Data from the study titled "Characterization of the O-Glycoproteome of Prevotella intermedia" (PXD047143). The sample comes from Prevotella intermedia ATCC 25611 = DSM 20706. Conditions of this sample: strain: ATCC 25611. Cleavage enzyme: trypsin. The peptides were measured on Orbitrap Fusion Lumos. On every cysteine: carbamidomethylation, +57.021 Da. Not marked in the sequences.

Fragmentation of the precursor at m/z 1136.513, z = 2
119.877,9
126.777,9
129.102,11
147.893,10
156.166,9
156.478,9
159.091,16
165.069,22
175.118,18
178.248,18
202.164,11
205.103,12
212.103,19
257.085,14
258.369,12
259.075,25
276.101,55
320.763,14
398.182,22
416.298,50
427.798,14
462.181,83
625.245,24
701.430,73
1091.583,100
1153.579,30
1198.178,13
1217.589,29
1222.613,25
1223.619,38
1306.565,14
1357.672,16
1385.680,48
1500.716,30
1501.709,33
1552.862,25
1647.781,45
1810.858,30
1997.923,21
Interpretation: M(+15.99)QWYFDYMGAFDGLDRLK
ID confidence: high
Formula: C105H146N24O29S2; Theoretical neutral mass: 2271.0129 Da; Matched intensity: 63%; Bonds covered: 8 of 17; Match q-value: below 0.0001; Precursor neutral mass: 2271.011 Da
Peak identities: 129.10 is y1-H2O, 159.09 is immonium W, 212.10 is b2-CH4SO, 259.08 is b2-NH3, 276.10 is b2, 398.18 is b3-CH4SO, 416.30 is y3, 462.18 is b3, 625.25 is b4, 701.43 is y6, 1091.58 is y10, 1385.68 is y12, 1500.72 is y13, 1501.71 is y13 13C, 1647.78 is y14, 1810.86 is y15